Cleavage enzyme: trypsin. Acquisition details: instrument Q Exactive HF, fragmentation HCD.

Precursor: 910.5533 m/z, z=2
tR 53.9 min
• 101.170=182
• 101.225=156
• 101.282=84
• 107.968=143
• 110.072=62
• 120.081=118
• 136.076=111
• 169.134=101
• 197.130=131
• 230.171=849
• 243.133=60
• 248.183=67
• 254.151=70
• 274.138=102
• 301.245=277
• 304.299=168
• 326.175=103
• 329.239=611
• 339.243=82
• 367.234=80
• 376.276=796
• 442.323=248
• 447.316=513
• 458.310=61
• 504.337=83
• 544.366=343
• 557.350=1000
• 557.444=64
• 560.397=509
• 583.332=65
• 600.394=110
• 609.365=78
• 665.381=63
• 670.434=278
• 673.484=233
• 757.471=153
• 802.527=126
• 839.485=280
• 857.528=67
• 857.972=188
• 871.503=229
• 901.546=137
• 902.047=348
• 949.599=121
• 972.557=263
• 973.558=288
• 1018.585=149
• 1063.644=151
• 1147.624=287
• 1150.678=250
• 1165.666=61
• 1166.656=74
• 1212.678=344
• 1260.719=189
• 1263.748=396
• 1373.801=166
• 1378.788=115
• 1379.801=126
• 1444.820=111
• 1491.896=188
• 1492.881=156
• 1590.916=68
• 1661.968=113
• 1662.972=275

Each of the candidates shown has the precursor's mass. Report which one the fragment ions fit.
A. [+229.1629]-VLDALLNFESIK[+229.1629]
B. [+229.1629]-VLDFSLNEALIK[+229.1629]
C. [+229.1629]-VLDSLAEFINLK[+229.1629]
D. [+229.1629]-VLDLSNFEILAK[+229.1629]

Option D: [+229.1629]-VLDLSNFEILAK[+229.1629].

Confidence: almost certain
Annotation:
376.276 → y1
447.316 → y2
560.397 → y3
673.484 → y4
802.527 → y5
949.599 → y6
1063.644 → y7
1150.678 → y8
1263.748 → y9
1378.788 → y10
329.239 → b1
442.323 → b2
557.350 → b3
670.434 → b4
757.471 → b5
871.503 → b6
1018.585 → b7
1147.624 → b8
1260.719 → b9
1373.801 → b10
1444.820 → b11
301.245 → a1
901.546 → prec-H2O(2+)
902.047 → prec-NH3(2+)
243.133 → int. EI
120.081 → imm(F)
230.171 → intact tag
1379.801 → y10 isotope